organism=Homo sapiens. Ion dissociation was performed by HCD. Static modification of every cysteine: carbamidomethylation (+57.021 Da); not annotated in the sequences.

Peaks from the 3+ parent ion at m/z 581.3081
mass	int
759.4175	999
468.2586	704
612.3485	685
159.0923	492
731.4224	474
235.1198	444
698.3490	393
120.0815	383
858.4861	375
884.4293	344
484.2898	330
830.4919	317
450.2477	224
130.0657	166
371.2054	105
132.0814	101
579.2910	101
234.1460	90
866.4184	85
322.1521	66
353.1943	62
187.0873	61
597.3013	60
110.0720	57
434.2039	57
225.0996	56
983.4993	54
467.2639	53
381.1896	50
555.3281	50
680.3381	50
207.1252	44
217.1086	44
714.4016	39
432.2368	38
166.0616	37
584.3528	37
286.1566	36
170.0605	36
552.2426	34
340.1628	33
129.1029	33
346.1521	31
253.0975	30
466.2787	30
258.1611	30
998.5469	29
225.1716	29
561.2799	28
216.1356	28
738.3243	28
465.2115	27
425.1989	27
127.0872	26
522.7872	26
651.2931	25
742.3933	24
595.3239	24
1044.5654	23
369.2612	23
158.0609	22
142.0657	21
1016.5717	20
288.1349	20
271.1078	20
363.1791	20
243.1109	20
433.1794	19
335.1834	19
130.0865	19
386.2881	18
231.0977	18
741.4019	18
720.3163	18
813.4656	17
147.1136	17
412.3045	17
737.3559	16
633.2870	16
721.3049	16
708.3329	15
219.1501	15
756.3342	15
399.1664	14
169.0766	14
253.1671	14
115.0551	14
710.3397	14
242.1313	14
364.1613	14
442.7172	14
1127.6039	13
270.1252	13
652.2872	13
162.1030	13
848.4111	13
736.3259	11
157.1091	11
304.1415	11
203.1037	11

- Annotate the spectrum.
  y1 at 147.1136, y2 at 234.1460, y3 at 371.2054, y4 at 468.2586, y5 at 597.3013, y6 at 698.3490, y7 at 884.4293, y7 2+ at 442.7172, y8 at 983.4993, b3 at 369.2612, b4 at 484.2898, b5 at 555.3281, b6 at 612.3485, b7 at 759.4175, b8 at 858.4861, b9 at 1044.5654, b9 2+ at 522.7872, y1-H2O at 129.1029, y1-NH3 at 130.0865, y2-H2O at 216.1356, y3-H2O at 353.1943, y4-H2O at 450.2477, y5-H2O at 579.2910, y6-H2O at 680.3381, y7-H2O at 866.4184, y7-NH3 2+ at 434.2039, b2-NH3 at 253.1671, b2-NH3 2+ at 127.0872, b4-H2O at 466.2787, b4-NH3 at 467.2639, b6-NH3 at 595.3239, b7-H2O at 741.4019, b7-NH3 at 742.3933, b10-H2O at 1127.6039, a6 at 584.3528, a7 at 731.4224, a8 at 830.4919, a9 at 1016.5717, int. TE-CO at 203.1037, int. PH-CO at 207.1252, int. HS at 225.0996, int. TE at 231.0977, int. PH at 235.1198, int. VW-CO at 258.1611, int. WT-H2O at 270.1252, int. VW at 286.1566, int. WT at 288.1349, int. PHS-H2O at 304.1415, int. PHS at 322.1521, int. EPH-H2O at 346.1521, int. EPH at 364.1613, int. TEPH at 465.2115, imm. H at 110.0720, imm. F at 120.0815, imm. W at 159.0923

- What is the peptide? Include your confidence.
  RLVDAGFVWTEPHSK, 99%

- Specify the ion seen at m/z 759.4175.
  The ion b7 gives the peak at m/z 759.4175; it corresponds to the first 7 residues (RLVDAGF), charge 1+.